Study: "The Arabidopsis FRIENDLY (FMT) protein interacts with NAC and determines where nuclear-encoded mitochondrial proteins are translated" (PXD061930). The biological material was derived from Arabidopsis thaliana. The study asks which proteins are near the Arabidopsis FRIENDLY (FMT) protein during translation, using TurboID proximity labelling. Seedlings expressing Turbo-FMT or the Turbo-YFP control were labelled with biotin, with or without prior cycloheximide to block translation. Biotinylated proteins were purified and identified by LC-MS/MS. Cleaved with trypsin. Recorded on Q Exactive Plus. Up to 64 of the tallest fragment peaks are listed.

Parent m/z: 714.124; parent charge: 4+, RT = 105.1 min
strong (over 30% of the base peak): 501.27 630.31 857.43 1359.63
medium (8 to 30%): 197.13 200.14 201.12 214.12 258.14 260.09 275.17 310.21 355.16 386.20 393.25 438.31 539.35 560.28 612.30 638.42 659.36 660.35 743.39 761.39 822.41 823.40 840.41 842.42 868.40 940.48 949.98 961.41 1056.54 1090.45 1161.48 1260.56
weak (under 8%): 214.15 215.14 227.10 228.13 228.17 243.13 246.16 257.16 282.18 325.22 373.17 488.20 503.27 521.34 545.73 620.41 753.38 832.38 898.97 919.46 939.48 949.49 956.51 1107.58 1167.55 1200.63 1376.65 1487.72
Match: SGDLDKTDEEAVVKPVLTVNIEPEQK
ID confidence: high
Chemical formula: C123H205N31O46
Monoisotopic mass: 2852.4655 Da
Cleavages seen: 18 of 25
Ion assignments: y2 275.17, y4 501.27, y5 630.31, y6 743.39, y7 857.43, y8 956.51, b3 260.09, b4 373.17, b5 488.20, b8 832.38, b9 961.41, b10 1090.45, b10 2+ 545.73, b11 1161.48, b12 1260.56, b13 1359.63, b14 1487.72, b16 2+ 842.42, b17 2+ 898.97, b18 2+ 949.49, y2-H2O 257.16, y2-NH3 258.14, y3-H2O 386.20, y5-H2O 612.30, y7-NH3 840.41, y8-NH3 939.48, b4-H2O 355.16, b18-H2O 2+ 940.48, int PV 197.13, int NI-CO 200.14, int TV 201.12, int VN 214.12, int LT 215.14, int EP 227.10, int NI 228.13, int VK 228.17, int IE 243.13, int PVL 310.21, int VKP 325.22, int KPVL 438.31, b18 2+ isotope 949.98